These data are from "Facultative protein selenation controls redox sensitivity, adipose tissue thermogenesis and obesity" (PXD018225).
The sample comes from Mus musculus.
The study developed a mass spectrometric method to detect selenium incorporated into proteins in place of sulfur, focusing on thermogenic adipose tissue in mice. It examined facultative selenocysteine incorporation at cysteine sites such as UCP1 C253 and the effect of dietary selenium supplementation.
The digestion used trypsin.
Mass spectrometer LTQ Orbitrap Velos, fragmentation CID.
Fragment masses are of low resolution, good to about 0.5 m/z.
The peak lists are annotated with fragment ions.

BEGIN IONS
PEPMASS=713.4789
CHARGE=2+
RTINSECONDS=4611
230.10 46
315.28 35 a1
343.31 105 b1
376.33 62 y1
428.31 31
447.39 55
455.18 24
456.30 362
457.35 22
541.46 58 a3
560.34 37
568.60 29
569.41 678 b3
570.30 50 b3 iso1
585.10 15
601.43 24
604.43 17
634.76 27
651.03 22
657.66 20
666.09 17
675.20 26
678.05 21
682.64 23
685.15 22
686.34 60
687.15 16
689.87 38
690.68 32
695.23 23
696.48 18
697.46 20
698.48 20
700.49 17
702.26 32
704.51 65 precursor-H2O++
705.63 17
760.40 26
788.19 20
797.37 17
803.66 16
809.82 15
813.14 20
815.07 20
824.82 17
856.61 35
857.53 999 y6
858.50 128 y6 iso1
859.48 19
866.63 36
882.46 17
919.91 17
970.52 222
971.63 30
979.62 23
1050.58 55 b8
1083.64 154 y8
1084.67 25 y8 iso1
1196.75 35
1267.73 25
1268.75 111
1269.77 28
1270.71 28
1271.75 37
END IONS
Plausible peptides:
* [TMT6plex]-LEPLGIVVK[TMT6plex]	0.65